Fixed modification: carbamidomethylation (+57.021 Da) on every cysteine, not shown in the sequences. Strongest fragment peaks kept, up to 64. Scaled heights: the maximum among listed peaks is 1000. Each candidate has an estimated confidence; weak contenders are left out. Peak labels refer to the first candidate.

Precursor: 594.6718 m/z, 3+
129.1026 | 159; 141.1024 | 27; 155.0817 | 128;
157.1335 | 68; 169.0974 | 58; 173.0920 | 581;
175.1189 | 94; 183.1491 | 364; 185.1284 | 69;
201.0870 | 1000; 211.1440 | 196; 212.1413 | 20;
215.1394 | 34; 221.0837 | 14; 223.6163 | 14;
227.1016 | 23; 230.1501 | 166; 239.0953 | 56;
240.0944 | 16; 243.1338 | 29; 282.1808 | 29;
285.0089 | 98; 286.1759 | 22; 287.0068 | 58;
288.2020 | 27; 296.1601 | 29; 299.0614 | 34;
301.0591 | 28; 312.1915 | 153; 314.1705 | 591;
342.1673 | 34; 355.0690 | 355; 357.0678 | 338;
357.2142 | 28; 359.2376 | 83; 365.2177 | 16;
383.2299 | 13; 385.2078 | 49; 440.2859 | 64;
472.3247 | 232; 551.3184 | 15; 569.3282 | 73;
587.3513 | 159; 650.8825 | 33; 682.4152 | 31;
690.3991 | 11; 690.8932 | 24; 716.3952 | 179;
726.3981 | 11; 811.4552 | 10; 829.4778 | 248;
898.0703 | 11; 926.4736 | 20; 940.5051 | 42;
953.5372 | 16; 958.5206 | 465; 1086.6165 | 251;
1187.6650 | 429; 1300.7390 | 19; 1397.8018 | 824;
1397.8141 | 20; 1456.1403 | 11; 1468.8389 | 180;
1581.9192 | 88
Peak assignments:
* 175.1189 = y1
* 288.2020 = y2
* 359.2376 = y3
* 472.3247 = y4
* 587.3513 = y5
* 716.3952 = y6
* 829.4778 = y7
* 958.5206 = y8
* 1086.6165 = y9
* 1187.6650 = y10
* 1300.7390 = y11
* 650.8825 = y11(2+)
* 1397.8018 = y12
* 1468.8389 = y13
* 1581.9192 = y14
* 201.0870 = b2
* 314.1705 = b3
* 385.2078 = b4
* 953.5372 = b9
* 940.5051 = y8-18
* 690.3991 = y12-18(2+)
* 690.8932 = y12-17(2+)
* 296.1601 = b3-18
* 173.0920 = a2
* 286.1759 = a3
* 357.2142 = a4
* 141.1024 = int AP-28
* 157.1335 = int LA-28
* 169.0974 = int AP
* 183.1491 = int PI-28
* 185.1284 = int LA
* 211.1440 = int PI
* 212.1413 = int TK-18
* 215.1394 = int IT
* 230.1501 = int TK
* 243.1338 = int EL
* 282.1808 = int LAP
* 312.1915 = int PIT
* 383.2299 = int APIT
* 440.2859 = int PITK
* 569.3282 = int PITKE
* 682.4152 = int PITKEL
Sequence: AELAPITKELEDLALR
Match confidence: 99%
Mods: none | Formula: C79H136N20O26 | Calculated mass: 1780.9935 Da | Precursor error: +0.1 ppm | Explained intensity: 83% | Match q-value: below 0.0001 | Protein: Lysine biosynthesis enzyme (lysX2, A0A060HKA9) | Protein positions: 214-229

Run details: Derived from Nitrososphaera viennensis EN76. Sample conditions: strain: EN76; material: cells; treatment: copper limitation (TETA chelator); time: 13 days; extract: TRIzol protein extract. Cleavage enzyme: trypsin. For these measurements the instrument was Q Exactive Plus. The peak lists were processed by MaxQuant, which moves fragments of known charge to their 1+ m/z.